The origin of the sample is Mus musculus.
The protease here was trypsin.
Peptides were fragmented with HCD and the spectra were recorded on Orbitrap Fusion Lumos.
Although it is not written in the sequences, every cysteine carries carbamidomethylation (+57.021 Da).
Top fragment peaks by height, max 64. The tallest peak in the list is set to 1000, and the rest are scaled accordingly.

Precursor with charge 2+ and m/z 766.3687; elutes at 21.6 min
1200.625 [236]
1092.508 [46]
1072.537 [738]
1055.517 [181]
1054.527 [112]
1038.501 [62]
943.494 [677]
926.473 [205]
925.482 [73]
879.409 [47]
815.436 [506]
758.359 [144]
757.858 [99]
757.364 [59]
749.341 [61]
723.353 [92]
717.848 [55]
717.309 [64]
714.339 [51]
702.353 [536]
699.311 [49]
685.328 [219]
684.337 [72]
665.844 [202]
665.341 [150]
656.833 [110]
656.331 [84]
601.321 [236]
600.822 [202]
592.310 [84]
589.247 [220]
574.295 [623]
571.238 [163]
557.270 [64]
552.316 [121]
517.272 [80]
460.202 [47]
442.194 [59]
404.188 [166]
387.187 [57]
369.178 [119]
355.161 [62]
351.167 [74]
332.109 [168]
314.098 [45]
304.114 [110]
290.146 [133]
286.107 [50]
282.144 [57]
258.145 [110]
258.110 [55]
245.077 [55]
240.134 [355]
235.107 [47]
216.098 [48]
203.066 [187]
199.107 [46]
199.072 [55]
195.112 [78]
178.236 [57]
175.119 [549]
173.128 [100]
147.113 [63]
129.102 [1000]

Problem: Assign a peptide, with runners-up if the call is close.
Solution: SN[Deamidated]EKEQLQGLNDR - very high

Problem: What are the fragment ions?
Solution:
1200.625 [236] [y10+]
1092.508 [46] [n/a]
1072.537 [738] [y9+]
1055.517 [181] [y9-NH3+]
1054.527 [112] [y9-H2O+]
1038.501 [62] [n/a]
943.494 [677] [y8+]
926.473 [205] [y8-NH3+]
925.482 [73] [y8-H2O+]
879.409 [47] [n/a]
815.436 [506] [y7+]
758.359 [144] [parent-NH3++ 13C]
757.858 [99] [parent-NH3++]
757.364 [59] [parent-H2O++]
749.341 [61] [n/a]
723.353 [92] [n/a]
717.848 [55] [n/a]
717.309 [64] [b6+]
714.339 [51] [y12-NH3++]
702.353 [536] [y6+]
699.311 [49] [n/a]
685.328 [219] [y6-NH3+]
684.337 [72] [y6-H2O+]
665.844 [202] [y11++ 13C]
665.341 [150] [y11++]
656.833 [110] [y11-NH3++]
656.331 [84] [y11-H2O++]
601.321 [236] [y10++ 13C]
600.822 [202] [y10++]
592.310 [84] [y10-NH3++]
589.247 [220] [b5+]
574.295 [623] [y5+]
571.238 [163] [b5-H2O+]
557.270 [64] [y5-NH3+]
552.316 [121] [n/a]
517.272 [80] [y4+]
460.202 [47] [b4+]
442.194 [59] [b4-H2O+]
404.188 [166] [y3+]
387.187 [57] [int. EKE]
369.178 [119] [int. EKE-H2O]
355.161 [62] [n/a]
351.167 [74] [n/a]
332.109 [168] [b3+]
314.098 [45] [b3-H2O+]
304.114 [110] [a3+]
290.146 [133] [y2+]
286.107 [50] [n/a]
282.144 [57] [n/a]
258.145 [110] [int. EK]
258.110 [55] [int. EQ]
245.077 [55] [int. N[Deamidated]E]
240.134 [355] [int. EK-H2O]
235.107 [47] [n/a]
216.098 [48] [n/a]
203.066 [187] [b2+]
199.107 [46] [n/a]
199.072 [55] [n/a]
195.112 [78] [n/a]
178.236 [57] [n/a]
175.119 [549] [y1+]
173.128 [100] [n/a]
147.113 [63] [n/a]
129.102 [1000] [n/a]

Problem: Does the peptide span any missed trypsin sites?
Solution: 1 altogether: after K4.

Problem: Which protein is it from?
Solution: Neurofilament medium polypeptide (Nefm, P08553), residues 97 to 109.

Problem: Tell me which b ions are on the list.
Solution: b2, b3, b4, b5 and b6.